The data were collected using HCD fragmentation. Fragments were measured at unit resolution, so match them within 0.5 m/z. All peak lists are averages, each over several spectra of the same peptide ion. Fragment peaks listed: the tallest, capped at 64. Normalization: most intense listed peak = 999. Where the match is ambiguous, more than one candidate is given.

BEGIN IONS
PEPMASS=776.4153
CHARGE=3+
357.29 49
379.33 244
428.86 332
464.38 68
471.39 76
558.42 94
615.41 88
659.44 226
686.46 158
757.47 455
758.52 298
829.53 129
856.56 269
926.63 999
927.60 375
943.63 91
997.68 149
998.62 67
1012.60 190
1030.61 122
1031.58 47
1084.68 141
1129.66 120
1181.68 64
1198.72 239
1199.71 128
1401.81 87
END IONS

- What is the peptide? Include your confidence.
  RAASTQAAVSSVNSAPAVTSGGPLK, probability 99%

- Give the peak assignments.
    357.29 y3
  379.33 b8^2
  428.86 b9^2
  471.39 y5
  558.42 y6
  615.41 b6
  659.44 y7
  686.46 b7
  757.47 b8
  758.52 y8
  829.53 y9
  856.56 b9
  926.63 y10
  927.60 y10 13C
  943.63 b10
  997.68 y11
  998.62 y11 13C
  1012.60 b11-H2O
  1030.61 b11
  1031.58 b11 13C
  1084.68 y12
  1129.66 b12
  1181.68 y13-NH3
  1198.72 y13
  1199.71 y13 13C
  1401.81 b15

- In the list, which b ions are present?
  b6, b7, b8, b9, b10, b11, b12 and b15.